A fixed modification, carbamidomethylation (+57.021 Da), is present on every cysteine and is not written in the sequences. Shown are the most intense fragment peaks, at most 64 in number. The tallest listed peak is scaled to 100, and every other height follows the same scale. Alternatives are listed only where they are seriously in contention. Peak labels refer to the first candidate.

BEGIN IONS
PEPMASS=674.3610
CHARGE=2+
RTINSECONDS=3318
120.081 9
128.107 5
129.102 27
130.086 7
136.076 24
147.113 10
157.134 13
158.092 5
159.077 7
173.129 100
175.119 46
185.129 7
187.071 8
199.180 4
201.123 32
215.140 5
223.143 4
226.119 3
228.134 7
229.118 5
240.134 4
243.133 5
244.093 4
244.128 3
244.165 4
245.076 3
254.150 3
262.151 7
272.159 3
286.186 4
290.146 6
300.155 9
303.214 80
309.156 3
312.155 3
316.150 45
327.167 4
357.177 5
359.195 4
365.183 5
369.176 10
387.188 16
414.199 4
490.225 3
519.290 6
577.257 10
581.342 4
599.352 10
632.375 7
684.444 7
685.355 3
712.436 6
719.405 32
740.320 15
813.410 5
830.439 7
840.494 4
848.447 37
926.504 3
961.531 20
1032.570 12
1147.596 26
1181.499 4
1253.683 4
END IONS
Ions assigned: 175.119 [y1 +R], 303.214 [y2 +K], 519.290 [y4 +TD], 632.375 [y5 +L], 719.405 [y6 +S], 848.447 [y7 +E], 961.531 [y8 +L], 1032.570 [y9 +A], 1147.596 [y10 +D], 201.123 [b2 +SI], 316.150 [b3 +D], 387.188 [b4 +A], 158.092 [y1-17], 286.186 [y2-17], 830.439 [y7-18], 369.176 [b4-18], 173.129 [a2], 359.195 [a4], 157.134 [internal AL-28], 159.077 [internal DA-28], 185.129 [internal AL], 187.071 [internal DA], 215.140 [internal LT], 229.118 [internal ID], 243.133 [internal LE], 244.128 [internal DK], 300.155 [internal IDA]
Candidate peptides: {"SIDALESLTDKR": 0.99}
Modified residues: none; Chemical formula: C56H98N16O22; Theoretical neutral mass: 1346.7042 Da; Error: +2.4 ppm; Intensity explained: 70%; Bonds covered: 9 of 11; Source protein: DUF4375 domain-containing protein (TDE_0555, Q73Q88); Protein positions: 147-158

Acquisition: The biological material was derived from Treponema denticola ATCC 35405. Experimental condition: strain: ATCC 35405. The peptides come from proteins digested with trypsin. Acquisition instrument: Q Exactive.